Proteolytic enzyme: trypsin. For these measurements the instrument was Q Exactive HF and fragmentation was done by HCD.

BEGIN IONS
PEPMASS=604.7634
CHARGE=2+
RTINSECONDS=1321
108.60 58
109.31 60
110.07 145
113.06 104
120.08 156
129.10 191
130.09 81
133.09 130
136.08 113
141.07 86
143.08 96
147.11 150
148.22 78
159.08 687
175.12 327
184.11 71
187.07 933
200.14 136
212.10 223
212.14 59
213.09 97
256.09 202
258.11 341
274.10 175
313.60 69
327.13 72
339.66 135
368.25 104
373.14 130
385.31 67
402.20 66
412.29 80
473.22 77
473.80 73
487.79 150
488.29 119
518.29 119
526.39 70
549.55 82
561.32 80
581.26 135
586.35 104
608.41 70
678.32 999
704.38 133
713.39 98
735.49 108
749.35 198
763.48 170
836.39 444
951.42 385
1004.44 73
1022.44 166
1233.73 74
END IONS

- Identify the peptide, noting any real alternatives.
  DAADSAPSFGDR [firm]

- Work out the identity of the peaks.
  120.08 [imm. F]; 143.08 [int(AA)]; 159.08 [a2]; 175.12 [y1]; 187.07 [b2]; 256.09 [int(ADS-H2O)]; 258.11 [b3]; 274.10 [int(ADS)]; 339.66 [y6++]; 373.14 [b4]; 581.26 [y5]; 678.32 [y6]; 749.35 [y7]; 836.39 [y8]; 951.42 [y9]; 1004.44 [y10-H2O]; 1022.44 [y10]